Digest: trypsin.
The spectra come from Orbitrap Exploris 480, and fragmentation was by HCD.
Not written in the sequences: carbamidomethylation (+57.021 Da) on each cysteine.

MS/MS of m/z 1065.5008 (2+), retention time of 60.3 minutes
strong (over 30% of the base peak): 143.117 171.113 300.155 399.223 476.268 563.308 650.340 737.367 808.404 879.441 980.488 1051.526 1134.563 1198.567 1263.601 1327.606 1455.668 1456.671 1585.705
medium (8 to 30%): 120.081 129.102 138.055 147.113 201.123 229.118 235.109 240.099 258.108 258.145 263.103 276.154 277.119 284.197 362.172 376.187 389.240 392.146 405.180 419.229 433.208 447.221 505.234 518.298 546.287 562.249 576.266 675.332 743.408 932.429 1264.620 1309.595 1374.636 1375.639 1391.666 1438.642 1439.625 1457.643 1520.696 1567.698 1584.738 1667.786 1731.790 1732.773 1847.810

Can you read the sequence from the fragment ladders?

Given a precursor m/z of 1065.5008 and a charge of 2+, the neutral mass equals 2128.987 Da.

y series, read from the C-terminus, starting from water plus a proton (19.018):
y1 147.113: +128.095 = K
y2 276.154: +129.041 = E
y3 389.240: +113.086 = L/I
y4 476.268: +87.028 = S
y5 563.308: +87.040 = S
y6 650.340: +87.032 = S
y7 737.367: +87.027 = S
y8 808.404: +71.037 = A
y9 879.441: +71.037 = A
y10 980.488: +101.047 = T
y11 1051.526: +71.038 = A
y12 1198.567: +147.041 = M(+15.99)
y13 1327.606: +129.039 = E
y14 1455.668: +128.062 = Q
y16 1731.790: +276.122 = tentatively E + F, order unknown
Taking the last y ion from MH+ leaves 398.20 = residues not identified by this step

b-ion ladder, read starting at the N-terminus, from a single proton (1.007):
b2 171.113: +170.106 = tentatively A + V, or G + L/I, order unknown
b3 284.197: +113.084 = L/I
b4 399.223: +115.026 = D
b5 546.287: +147.064 = F
b6 675.332: +129.045 = E
b8 932.429: +257.097 = tentatively A + W, or C(+57.02) + P, or E + Q, order unknown
b ion 1567.698: +635.269 = residues not identified by this step

Result: <gap 170.106>LDFEQEM(ox)ATAASSSSLEK, incomplete where a mass is shown. L stands for leucine or isoleucine, which have the same mass.

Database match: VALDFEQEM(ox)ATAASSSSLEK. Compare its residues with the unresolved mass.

VA accounts for the 170.106 gap (calc. 170.106).
Its calculated mass is 2128.983 Da, and the precursor gives 2128.987.

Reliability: confident
Fragment ions:
120.081	Imm-F
129.102	y1-H2O+
143.117	a2+
147.113	y1+
171.113	b2+
201.123	int SL
229.118	int LD
235.109	int DF-CO
240.099	int EQ-H2O
258.108	int EQ
258.145	y2-H2O+
263.103	int DF
276.154	y2+
277.119	int FE
284.197	b3+
300.155	int ALD
376.187	int LDF
389.240	y3+
392.146	int DFE
399.223	b4+
405.180	int FEQ
447.221	int ALDF
476.268	y4+
518.298	a5+
546.287	b5+
563.308	y5+
650.340	y6+
675.332	b6+
737.367	y7+
808.404	y8+
879.441	y9+
932.429	b8+
980.488	y10+
1051.526	y11+
1134.563	y12-CH4SO+
1198.567	y12+
1263.601	y13-CH4SO+
1309.595	y13-H2O+
1327.606	y13+
1375.639	b13-H2O+
1391.666	y14-CH4SO+
1438.642	y14-NH3+
1455.668	y14+
1456.671	y14+ iso1
1567.698	b15+
1667.786	y16-CH4SO+
1731.790	y16+